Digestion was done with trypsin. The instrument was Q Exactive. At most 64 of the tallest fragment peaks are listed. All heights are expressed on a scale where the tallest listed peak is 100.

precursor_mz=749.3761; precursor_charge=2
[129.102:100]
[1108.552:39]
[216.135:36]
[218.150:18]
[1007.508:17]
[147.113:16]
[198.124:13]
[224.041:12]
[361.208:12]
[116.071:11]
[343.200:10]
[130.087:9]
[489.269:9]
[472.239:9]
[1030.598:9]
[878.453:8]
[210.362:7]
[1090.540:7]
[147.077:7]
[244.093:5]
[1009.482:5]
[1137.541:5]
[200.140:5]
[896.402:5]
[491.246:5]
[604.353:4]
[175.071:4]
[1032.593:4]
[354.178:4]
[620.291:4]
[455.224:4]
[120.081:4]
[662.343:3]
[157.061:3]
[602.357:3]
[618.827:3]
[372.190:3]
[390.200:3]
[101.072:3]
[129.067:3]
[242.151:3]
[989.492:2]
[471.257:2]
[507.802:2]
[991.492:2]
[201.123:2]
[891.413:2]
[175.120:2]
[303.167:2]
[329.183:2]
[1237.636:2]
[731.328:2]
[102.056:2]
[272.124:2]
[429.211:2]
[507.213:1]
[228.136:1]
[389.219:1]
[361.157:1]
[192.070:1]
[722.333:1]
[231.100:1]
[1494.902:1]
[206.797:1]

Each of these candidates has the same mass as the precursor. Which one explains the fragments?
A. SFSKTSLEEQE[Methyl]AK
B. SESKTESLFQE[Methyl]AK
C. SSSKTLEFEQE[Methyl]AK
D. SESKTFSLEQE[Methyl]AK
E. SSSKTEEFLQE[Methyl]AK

Choice E, SSSKTEEFLQE[Methyl]AK. Count the b and y ions that match: 6 for A, 6 for B, 13 for C, 6 for D and 17 for E.

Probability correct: 0.90
Fragment matches: imm(Q) (101.072); imm(E) (102.056); imm(F) (120.081); y(1)-H2O (129.102); y(1)-NH3 (130.087); a(2) (147.077); y(1) (147.113); b(2)-H2O (157.061); b(2) (175.071); internal-SK-H2O (198.124); y(2)-H2O (200.140); y(2)-NH3 (201.123); internal-SK (216.135); y(2) (218.150); internal-LQ (242.151); b(3)-H2O (244.093); internal-QE[Methyl] (272.124); internal-SSK (303.167); y(3)-H2O (343.200); y(3) (361.208); b(4)-H2O (372.190); internal-FLQ (389.219); b(4) (390.200); y(4)-H2O (471.257); y(4)-NH3 (472.239); y(4) (489.269); b(5) (491.246); y(5) (602.357); y(10) 2+ (618.827); b(6) (620.291); y(11) 2+ (662.343); b(7)-H2O (731.328); y(7) (878.453); b(8) (896.402); y(8)-H2O (989.492); y(8) (1007.508); b(9) (1009.482); y(9)-H2O (1090.540); y(9) (1108.552); b(10) (1137.541)